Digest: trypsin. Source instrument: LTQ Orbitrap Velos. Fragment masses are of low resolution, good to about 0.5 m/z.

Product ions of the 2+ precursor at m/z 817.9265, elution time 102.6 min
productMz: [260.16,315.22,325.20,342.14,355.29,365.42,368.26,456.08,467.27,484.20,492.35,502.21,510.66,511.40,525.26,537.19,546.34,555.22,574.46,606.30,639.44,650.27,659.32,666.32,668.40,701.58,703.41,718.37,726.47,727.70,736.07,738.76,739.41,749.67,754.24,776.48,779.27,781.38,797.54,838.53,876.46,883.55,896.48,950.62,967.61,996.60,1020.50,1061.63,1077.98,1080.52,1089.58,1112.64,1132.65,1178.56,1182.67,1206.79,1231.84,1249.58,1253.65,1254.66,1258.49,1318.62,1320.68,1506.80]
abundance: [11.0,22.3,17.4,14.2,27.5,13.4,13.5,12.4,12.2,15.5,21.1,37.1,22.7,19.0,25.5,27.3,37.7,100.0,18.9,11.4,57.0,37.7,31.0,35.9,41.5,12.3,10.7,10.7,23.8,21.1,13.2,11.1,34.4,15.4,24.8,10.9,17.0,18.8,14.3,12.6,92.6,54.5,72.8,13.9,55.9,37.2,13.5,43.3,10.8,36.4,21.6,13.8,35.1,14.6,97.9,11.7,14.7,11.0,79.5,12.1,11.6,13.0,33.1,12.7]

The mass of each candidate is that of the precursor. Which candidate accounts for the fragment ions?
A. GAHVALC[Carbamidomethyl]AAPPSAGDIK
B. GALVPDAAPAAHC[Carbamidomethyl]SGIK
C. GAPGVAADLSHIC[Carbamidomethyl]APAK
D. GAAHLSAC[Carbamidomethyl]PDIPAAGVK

C
b and y ions with a match: 5 for A, 7 for B, 13 for C and 5 for D.

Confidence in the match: firm
Peaks accounted for:
1182.67: y11
1253.65: y12
639.44: b8
883.55: y8
546.34: y5
996.60: y9
1320.68: b14
659.32: y6
754.24: y15(2+)
315.22: y3
1089.58: b12
368.26: y4-H2O
1506.80: y15
1254.66: y12 isotope
1249.58: b13